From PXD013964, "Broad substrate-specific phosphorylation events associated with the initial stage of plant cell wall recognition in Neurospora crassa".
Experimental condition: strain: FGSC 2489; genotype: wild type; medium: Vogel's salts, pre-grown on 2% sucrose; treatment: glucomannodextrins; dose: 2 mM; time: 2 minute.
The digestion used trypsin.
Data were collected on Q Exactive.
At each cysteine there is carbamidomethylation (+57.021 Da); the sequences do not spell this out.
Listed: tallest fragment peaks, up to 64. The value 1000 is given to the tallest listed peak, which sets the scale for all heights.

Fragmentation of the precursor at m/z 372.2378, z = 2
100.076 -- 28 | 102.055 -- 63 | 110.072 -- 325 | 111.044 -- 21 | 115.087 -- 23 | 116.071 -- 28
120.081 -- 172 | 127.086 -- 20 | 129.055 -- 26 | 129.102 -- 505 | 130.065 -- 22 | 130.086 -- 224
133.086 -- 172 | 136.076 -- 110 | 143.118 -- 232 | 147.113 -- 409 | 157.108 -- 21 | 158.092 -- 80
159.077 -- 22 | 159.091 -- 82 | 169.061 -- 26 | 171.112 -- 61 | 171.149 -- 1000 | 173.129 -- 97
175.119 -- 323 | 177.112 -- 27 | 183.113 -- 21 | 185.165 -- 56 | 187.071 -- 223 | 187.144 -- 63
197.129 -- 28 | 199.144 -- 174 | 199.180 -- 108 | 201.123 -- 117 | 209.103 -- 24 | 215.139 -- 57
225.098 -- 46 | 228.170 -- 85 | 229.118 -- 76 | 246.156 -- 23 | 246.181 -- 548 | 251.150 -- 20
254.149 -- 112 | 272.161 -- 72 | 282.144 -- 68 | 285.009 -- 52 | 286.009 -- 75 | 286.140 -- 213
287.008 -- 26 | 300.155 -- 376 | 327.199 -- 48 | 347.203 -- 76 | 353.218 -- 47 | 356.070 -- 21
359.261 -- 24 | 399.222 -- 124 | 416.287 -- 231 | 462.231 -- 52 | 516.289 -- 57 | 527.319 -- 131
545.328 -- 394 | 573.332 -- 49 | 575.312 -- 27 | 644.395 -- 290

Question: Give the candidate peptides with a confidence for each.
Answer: VVEGIVK - very strong, 99%

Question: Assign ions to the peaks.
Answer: a2 at 171.149; y2 at 246.181; y1-H2O at 129.102; y1 at 147.113; y5 at 545.328; internal EGI at 300.155; y6 at 644.395; internal GI-CO at 143.118; y4 at 416.287; y1-NH3 at 130.086; internal EG at 187.071; internal VEG at 286.140; b2 at 199.144; y5-H2O at 527.319; internal VEGI at 399.222; internal VE-CO at 201.123; y2-H2O at 228.170; internal VE at 229.118; internal EGI-H2O at 282.144; immonium E at 102.055; internal GI at 171.112; internal EG-H2O at 169.061; y3 at 359.261; internal EG-CO at 159.077

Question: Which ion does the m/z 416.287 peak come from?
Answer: The ion y4 accounts for m/z 416.287: the last 4 residues (GIVK), charge 1+.

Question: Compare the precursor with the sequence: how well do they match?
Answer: Theoretical m/z 372.2367; mass error +2.9 ppm.